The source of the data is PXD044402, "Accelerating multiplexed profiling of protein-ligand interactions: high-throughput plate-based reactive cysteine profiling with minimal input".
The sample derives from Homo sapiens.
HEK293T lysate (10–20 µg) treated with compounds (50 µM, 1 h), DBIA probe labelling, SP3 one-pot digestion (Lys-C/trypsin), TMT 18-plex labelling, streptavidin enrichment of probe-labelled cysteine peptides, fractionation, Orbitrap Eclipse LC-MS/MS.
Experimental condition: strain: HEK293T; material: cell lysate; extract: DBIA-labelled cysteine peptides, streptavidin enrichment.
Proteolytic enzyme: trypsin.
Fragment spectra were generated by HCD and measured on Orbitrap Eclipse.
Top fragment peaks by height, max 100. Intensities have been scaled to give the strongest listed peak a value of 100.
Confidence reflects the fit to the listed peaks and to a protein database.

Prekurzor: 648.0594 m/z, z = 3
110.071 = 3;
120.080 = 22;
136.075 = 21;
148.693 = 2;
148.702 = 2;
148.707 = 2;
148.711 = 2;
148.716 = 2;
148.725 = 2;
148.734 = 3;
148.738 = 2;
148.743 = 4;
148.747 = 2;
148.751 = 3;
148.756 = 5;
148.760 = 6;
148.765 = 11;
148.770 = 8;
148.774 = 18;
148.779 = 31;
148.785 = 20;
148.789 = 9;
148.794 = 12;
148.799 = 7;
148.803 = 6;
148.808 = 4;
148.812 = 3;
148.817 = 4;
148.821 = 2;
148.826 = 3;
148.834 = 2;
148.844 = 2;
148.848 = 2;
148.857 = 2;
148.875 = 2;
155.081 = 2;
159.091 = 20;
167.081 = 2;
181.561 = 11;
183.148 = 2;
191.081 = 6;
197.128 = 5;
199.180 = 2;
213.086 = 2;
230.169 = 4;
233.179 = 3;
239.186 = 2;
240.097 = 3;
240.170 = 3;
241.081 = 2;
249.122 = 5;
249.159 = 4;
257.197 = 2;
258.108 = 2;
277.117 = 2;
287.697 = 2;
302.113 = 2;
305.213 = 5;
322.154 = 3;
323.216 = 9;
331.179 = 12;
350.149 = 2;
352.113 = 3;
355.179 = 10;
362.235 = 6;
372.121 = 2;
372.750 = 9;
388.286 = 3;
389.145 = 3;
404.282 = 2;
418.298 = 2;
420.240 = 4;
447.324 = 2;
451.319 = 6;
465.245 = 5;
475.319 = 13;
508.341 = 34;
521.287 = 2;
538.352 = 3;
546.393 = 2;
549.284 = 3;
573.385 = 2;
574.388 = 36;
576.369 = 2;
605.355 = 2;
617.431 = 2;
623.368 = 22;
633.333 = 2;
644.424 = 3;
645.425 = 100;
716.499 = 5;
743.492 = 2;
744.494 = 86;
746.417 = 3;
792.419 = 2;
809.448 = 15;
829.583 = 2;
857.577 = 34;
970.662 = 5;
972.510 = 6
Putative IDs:
1. (tmtpro)-GLVAVLLYWDGK(tmtpro): very strong, 99%
Calculated mass: 1941.1585 Da
Share of listed intensity explained: 55%
Bond coverage: 11 of 11
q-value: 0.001
From protein: Nuclear pore complex protein Nup205 (NUP205, Q92621)
Position in protein: 128-139
Stretches of unproven order: none
Interpreted peaks:
451.319 → y1
508.341 → y2
623.368 → y3
809.448 → y4
972.510 → y5
362.235 → b1
475.319 → b2
574.388 → b3
645.425 → b4
744.494 → b5
857.577 → b6
970.662 → b7
605.355 → y3-H2O
792.419 → y4-NH3
447.324 → a2
546.393 → a3
617.431 → a4
716.499 → a5
829.583 → a6
302.113 → int WD
322.154 → int YW-CO
350.149 → int YW
136.075 → Y immonium
159.091 → W immonium
305.213 → cleaved tag